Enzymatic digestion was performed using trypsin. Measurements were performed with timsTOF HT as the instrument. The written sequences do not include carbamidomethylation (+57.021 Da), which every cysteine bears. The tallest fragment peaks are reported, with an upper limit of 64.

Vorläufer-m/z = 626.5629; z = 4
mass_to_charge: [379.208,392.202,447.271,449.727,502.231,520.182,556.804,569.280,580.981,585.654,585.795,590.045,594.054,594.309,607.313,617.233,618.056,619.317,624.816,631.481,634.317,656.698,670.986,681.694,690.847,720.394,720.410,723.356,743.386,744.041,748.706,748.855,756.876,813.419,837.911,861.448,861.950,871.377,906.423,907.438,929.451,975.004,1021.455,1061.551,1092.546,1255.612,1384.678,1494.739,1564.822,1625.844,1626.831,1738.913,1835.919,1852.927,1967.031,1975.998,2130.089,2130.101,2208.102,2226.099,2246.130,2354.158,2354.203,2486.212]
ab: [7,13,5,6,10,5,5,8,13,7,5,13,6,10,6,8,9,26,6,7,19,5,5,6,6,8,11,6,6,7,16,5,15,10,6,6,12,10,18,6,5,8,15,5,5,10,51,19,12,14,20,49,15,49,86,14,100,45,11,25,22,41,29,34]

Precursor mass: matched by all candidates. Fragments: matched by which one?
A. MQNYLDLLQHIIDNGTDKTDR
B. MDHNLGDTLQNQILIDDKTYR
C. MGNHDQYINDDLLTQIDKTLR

A = MQNYLDLLQHIIDNGTDKTDR. Number of matched b and y ions: 11 for A, 1 for B and 1 for C.

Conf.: secure, 99%
Labelled peaks: y5+ (634.317); y8+ (906.423); y9+ (1021.455); y12+ (1384.678); y13++ (756.876); y14+ (1625.844); y14++ (813.419); y15+ (1738.913); y17+ (1967.031); y18+ (2130.089); y19+++ (748.706); y9-H2O++ (502.231); y13-H2O+ (1494.739); y15-NH3++ (861.448); y16-H2O+ (1835.919); y17-H2O++ (975.004); y19-H2O+ (2226.099); y20-H2O+ (2354.158); b4-NH3+ (520.182); internal LQH (379.208); y15-NH3++ iso1 (861.950)